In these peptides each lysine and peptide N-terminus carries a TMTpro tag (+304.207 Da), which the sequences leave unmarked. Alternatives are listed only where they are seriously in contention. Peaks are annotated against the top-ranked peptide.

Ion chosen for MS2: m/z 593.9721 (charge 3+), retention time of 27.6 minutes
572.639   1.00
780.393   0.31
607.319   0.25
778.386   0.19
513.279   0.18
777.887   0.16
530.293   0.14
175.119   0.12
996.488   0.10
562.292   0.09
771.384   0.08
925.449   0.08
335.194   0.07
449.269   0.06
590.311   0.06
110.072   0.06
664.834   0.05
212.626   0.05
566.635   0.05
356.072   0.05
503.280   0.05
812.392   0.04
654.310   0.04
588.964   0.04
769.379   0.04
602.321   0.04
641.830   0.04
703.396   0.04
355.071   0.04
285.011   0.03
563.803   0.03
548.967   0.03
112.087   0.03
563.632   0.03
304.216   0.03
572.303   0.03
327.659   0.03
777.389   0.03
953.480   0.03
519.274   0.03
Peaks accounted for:
  175.12 y(1)
  513.28 y(5)
  335.19 y(6)++
  563.80 y(11)++
  607.32 y(12)++
  664.83 y(13)++
  654.31 b(3)
  925.45 y(9)-NH3
  996.49 y(10)-NH3
  503.28 b(2)-CH4SO
  590.31 b(3)-CH4SO
  703.40 b(4)-CH4SO
  572.64 p-CH4SO+++
  112.09 Imm-R-NH3
Interpretation: M[Oxidation]DSIAGSERPGPSR
Certainty: 0.90
Modifications: oxidation on M1
Precursor error: +2.2 ppm
Matched intensity: 55%
Backbone bonds with an ion: 6 of 13

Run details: The sample was taken from Mus musculus. Conditions of this sample: material: whole brain. Proteins were cut into peptides with trypsin. Acquisition details: instrument Q Exactive HF-X, fragmentation HCD.